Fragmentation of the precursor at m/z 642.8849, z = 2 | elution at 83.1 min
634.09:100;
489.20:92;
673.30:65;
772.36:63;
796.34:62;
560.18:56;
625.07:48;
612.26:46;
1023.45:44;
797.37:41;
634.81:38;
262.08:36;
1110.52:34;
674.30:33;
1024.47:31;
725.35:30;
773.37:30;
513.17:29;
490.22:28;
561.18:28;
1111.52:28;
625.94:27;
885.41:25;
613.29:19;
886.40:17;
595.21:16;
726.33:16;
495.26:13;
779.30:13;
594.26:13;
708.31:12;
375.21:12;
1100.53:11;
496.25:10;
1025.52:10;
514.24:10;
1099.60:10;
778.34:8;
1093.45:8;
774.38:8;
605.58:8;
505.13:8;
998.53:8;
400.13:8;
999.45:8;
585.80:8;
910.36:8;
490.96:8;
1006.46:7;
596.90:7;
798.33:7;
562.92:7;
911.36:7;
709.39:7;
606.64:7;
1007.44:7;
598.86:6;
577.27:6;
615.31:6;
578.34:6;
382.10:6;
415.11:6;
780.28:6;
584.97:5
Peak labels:
262.08: y2
375.21: y3
489.20: y4
560.18: y5
673.30: y6
772.36: y7
885.41: y8
998.53: y9
1099.60: y10
400.13: b4
513.17: b5
612.26: b6
725.35: b7
796.34: b8
910.36: b9
1023.45: b10
1110.52: b11
382.10: b4-H2O
495.26: b5-H2O
594.26: b6-H2O
595.21: b6-NH3
708.31: b7-NH3
778.34: b8-H2O
779.30: b8-NH3
1006.46: b10-NH3
1093.45: b11-NH3
634.09: p-H2O^2
490.22: y4+i
514.24: b5+i
561.18: y5+i
613.29: b6+i
674.30: y6+i
709.39: b7-NH3+i
726.33: b7+i
773.37: y7+i
780.28: b8-NH3+i
797.37: b8+i
886.40: y8+i
1024.47: b10+i
1111.52: b11+i
Putative IDs:
1. GQTLLVIANLSR | almost certain
Modifications: none
Molecular formula: C56H101N17O17
Mass error: -0.7 ppm
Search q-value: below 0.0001
Protein match: Trehalose-6-phosphate hydrolase (treC, P28904)
Location: 496-507
Species: Escherichia coli
Order taken from the database: G1-Q2

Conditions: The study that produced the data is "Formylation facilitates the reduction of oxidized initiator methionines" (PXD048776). Sample organism: Escherichia coli. Enzyme used for proteolysis: trypsin. Fragmentation | CID. Fragment masses are of low resolution, good to about 0.5 m/z.